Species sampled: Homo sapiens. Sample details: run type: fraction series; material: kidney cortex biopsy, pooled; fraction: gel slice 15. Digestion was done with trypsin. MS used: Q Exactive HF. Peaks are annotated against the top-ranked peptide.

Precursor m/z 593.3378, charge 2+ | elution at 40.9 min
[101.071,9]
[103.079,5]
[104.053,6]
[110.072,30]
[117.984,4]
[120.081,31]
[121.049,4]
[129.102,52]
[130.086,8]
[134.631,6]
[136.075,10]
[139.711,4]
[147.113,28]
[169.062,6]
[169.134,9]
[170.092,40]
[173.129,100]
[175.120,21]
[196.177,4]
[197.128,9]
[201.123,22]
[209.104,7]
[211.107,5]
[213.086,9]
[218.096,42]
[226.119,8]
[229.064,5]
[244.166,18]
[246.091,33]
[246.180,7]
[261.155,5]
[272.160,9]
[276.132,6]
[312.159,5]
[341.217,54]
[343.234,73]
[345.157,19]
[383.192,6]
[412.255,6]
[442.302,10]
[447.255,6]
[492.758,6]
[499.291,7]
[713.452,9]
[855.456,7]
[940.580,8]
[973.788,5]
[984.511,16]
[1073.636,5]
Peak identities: immonium Q (101.071); immonium M (104.053); y1-H2O (129.102); y1-NH3 (130.086); y1 (147.113); a2 (218.096); b2-NH3 (229.064); b2 (246.091); y2 (246.180); internal TAV (272.160); y3 (343.234); b3 (345.157); y8-H2O++ (412.255); y4 (442.302); y7 (713.452); y9 (940.580)
Best hit: NMVQTAVVPVK
Conf.: 99%
Could also be: none found
Mods: none | Elemental formula: C52H92N14O15S | Theoretical neutral mass: 1184.6587 Da | Share of listed intensity explained: 40% | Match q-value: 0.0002 | Source protein: Nuclear inhibitor of protein phosphatase 1 (PPP1R8, Q12972) | Protein positions: 224-234 | Species: Homo sapiens | Neutral mass: 1184.661 Da | Residues whose order the peaks leave open: N1-M2, T5-V7